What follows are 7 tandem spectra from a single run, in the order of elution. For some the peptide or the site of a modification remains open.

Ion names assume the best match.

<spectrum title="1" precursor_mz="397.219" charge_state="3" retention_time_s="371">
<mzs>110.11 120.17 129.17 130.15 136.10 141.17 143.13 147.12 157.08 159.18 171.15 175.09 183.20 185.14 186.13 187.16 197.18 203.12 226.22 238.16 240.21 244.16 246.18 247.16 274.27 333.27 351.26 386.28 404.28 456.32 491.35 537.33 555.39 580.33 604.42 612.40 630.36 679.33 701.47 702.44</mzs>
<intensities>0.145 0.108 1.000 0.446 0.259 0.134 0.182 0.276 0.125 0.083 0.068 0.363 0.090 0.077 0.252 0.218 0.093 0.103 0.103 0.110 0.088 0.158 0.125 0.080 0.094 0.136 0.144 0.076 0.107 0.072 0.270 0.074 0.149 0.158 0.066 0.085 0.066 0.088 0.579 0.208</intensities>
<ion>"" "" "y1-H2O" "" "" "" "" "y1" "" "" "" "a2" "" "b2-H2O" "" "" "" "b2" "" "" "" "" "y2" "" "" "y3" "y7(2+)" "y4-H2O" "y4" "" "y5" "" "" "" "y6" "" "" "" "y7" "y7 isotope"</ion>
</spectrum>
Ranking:
1. DSTGKPLSASVK (near certain, 99%)
Molecular formula: C50H88N14O19
Monoisotopic mass: 1188.6350 Da
Matched intensity: 50%

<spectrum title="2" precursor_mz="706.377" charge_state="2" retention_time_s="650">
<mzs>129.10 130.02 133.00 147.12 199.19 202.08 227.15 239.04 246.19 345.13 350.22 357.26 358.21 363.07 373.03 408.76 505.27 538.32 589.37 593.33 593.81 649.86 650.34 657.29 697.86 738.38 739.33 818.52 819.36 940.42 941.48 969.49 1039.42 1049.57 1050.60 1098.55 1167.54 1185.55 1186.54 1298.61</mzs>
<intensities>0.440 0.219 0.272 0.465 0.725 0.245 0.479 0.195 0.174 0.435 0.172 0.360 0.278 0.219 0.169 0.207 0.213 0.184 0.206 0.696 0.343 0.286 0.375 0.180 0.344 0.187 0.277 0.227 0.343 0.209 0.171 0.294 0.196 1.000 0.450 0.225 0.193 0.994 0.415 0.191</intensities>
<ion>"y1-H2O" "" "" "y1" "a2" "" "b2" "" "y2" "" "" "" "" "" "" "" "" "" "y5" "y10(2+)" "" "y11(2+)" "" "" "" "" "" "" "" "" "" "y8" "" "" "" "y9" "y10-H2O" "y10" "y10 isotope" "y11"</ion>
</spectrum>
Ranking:
1. ILSENEHTELVK (near certain, 99%)
Molecular formula: C61H102N16O22
Monoisotopic mass: 1410.7355 Da
Matched intensity: 44%

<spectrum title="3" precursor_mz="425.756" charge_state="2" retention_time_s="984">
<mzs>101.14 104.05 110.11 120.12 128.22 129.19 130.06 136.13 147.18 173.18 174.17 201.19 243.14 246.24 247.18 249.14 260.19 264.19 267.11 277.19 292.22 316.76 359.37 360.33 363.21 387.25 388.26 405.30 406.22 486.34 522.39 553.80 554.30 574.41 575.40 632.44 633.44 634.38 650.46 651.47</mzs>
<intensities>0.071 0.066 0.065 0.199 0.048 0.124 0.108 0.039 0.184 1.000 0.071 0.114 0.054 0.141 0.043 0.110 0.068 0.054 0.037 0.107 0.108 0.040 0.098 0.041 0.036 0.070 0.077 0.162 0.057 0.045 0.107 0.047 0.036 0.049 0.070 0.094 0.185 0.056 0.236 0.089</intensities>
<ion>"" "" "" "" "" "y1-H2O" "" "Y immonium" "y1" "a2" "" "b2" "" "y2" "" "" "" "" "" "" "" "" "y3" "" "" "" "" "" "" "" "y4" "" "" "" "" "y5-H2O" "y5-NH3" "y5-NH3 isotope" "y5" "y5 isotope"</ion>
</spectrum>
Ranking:
1. SIQYLVK (near certain, 99%)
Molecular formula: C40H67N9O11
Monoisotopic mass: 849.4960 Da
Matched intensity: 56%

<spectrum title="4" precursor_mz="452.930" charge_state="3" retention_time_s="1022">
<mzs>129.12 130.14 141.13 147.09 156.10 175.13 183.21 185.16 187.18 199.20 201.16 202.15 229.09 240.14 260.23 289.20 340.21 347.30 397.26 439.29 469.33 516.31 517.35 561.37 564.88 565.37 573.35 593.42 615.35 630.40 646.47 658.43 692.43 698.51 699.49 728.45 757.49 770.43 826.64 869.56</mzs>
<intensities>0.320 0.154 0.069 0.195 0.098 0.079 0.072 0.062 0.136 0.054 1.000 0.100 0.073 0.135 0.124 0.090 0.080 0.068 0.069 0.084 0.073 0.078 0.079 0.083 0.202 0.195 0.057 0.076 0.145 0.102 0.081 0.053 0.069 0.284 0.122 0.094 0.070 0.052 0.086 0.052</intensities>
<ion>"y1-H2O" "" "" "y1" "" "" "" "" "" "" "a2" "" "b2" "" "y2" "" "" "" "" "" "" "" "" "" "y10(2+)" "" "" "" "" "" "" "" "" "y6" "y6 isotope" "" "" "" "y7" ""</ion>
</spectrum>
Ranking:
1. DISSQKPEIVLK (very likely, 90%)
Molecular formula: C60H105N15O20
Monoisotopic mass: 1355.7660 Da
Matched intensity: 47%

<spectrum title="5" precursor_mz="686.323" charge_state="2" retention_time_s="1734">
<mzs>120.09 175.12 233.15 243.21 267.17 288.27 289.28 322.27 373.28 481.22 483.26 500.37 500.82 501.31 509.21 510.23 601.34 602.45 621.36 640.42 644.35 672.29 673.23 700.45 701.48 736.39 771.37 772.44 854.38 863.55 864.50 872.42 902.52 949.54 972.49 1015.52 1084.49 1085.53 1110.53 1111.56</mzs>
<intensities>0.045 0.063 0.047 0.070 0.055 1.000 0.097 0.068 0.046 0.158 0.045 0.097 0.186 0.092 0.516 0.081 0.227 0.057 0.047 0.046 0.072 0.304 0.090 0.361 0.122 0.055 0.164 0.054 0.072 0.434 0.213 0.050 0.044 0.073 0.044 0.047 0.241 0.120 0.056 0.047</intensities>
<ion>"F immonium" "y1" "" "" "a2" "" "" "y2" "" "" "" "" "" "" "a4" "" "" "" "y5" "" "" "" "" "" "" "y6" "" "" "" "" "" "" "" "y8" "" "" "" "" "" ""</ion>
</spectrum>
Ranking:
1. MYQNVDIADFR (very likely, 90%)
Molecular formula: C60H90N16O19S
Monoisotopic mass: 1370.6289 Da
Matched intensity: 16%

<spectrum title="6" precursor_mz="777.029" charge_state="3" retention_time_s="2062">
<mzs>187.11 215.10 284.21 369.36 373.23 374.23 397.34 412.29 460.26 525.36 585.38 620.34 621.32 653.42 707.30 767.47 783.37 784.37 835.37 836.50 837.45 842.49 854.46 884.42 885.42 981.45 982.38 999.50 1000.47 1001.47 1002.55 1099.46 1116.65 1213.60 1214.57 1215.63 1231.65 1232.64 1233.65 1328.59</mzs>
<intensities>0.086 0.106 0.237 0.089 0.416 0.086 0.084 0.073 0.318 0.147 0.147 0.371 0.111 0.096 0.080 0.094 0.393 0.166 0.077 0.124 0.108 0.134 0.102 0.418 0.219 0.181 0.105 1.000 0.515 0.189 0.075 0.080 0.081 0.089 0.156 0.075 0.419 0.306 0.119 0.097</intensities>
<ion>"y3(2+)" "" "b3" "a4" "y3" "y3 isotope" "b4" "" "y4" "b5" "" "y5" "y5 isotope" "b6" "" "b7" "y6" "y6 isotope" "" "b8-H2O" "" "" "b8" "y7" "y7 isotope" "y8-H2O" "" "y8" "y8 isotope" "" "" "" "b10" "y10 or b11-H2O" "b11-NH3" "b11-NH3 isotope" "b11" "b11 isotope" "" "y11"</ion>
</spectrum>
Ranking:
1. IGLLQQNSFDDVDTYC[+57.0215]SPEK (near certain, 99%)
Molecular formula: C100H153N25O37S
Monoisotopic mass: 2328.0580 Da
Matched intensity: 83%

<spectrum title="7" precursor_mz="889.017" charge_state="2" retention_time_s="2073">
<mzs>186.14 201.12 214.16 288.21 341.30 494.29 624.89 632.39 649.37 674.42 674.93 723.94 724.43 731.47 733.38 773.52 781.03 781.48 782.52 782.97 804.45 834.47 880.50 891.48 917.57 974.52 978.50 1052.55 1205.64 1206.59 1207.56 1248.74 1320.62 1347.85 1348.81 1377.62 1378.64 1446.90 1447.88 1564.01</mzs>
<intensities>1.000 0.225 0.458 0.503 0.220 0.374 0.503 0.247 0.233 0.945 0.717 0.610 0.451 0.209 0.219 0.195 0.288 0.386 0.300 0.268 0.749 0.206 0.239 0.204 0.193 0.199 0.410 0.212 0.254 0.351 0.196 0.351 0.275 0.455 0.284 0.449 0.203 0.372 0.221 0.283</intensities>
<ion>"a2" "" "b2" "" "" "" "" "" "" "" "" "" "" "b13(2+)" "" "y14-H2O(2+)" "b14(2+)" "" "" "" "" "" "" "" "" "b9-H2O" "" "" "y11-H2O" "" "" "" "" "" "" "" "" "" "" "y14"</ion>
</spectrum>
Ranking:
1. NVPDKVNKPNILEVVV (toss-up, 60%)

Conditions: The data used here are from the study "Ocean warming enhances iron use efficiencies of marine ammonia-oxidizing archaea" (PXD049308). The specimen is from Nitrosopumilus maritimus SCM1. The protease here was trypsin. Data acquired on Orbitrap Fusion. Low-resolution MS/MS; allow 0.5 m/z on fragment masses.